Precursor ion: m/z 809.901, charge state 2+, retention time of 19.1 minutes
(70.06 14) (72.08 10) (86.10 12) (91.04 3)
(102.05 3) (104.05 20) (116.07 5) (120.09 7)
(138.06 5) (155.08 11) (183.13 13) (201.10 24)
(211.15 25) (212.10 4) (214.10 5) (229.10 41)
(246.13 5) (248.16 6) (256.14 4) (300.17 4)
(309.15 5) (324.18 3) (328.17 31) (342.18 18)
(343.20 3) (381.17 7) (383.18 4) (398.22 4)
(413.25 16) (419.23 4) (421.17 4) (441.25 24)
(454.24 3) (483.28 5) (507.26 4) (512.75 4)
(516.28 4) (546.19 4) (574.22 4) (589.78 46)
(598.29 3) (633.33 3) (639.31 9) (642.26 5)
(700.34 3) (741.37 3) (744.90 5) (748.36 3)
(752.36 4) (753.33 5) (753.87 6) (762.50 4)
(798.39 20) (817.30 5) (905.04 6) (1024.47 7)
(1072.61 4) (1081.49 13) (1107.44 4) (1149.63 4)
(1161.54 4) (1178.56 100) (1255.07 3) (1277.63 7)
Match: IPMVPGPEGAYNFAR (confidence 99%)
Molecular formula: C74H111N19O20S
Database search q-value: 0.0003
Source protein: Stress response protein NST1 (LOC102656326, A0A7M7L7K1)
Organism: Apis mellifera
Peak labels: 70.06 (imm(P)), 72.08 (imm(V)), 86.10 (imm(L/I)), 104.05 (imm(M)), 155.08 (internal PG), 201.10 (internal PM-CO), 211.15 (b2), 229.10 (internal PM), 324.18 (b3-H2O), 328.17 (internal PMV), 342.18 (b3), 381.17 (internal PGPE), 413.25 (a4), 421.17 (internal EGAY), 441.25 (b4), 507.26 (y4), 512.75 (y9 2+), 589.78 (y11 2+), 639.31 (y12 2+), 741.37 (y6), 798.39 (y7), 1024.47 (y9), 1081.49 (y10), 1161.54 (y11-NH3), 1178.56 (y11), 1277.63 (y12)

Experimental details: The biological source of the sample is Apis mellifera. Sample conditions: material: sperm; time: adult male, 2-3 weeks after emergence; method: MudPIT, strong cation exchange then C18, Agilent QTOF. The peptides come from proteins digested with trypsin.